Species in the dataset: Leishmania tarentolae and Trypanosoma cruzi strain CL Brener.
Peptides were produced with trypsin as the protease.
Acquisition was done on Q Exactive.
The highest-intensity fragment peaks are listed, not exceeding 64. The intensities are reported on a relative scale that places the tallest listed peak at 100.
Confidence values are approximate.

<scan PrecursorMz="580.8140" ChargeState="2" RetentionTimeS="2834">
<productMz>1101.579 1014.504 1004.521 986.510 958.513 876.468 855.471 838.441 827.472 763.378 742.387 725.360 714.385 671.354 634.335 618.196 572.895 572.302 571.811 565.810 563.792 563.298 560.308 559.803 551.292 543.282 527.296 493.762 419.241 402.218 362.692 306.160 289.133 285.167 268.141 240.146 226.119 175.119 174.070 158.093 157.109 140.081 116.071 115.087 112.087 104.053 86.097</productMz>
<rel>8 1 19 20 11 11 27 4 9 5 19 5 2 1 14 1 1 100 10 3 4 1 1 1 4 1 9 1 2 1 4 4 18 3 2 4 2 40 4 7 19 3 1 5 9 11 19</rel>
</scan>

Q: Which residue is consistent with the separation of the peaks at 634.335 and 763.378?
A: Gap: 129.043 | Match: glutamate (E) | Residue mass: 129.043

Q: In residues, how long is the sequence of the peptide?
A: 10 residues.

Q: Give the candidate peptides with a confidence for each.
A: RQLEGSAIMR
Confidence in the match: high, 99%

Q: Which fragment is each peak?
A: 86.097 -> imm. L/I, 104.053 -> imm. M, 112.087 -> imm. R-NH3, 157.109 -> y1-H2O, 158.093 -> y1-NH3, 175.119 -> y1, 268.141 -> b2-NH3, 285.167 -> b2, 289.133 -> y2-NH3, 306.160 -> y2, 362.692 -> b7-H2O++, 402.218 -> y3-NH3, 419.241 -> y3, 493.762 -> b9++, 527.296 -> b4, 571.811 -> precursor-H2O++, 572.302 -> precursor-NH3++, 634.335 -> y6, 671.354 -> b6, 725.360 -> b7-NH3, 742.387 -> b7, 763.378 -> y7, 827.472 -> a8, 838.441 -> b8-NH3, 855.471 -> b8, 876.468 -> y8, 958.513 -> a9, 986.510 -> b9, 1004.521 -> y9

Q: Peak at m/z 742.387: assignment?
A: You are looking at b7 at m/z 742.387, which corresponds to the first 7 residues (RQLEGSA), charge 1+.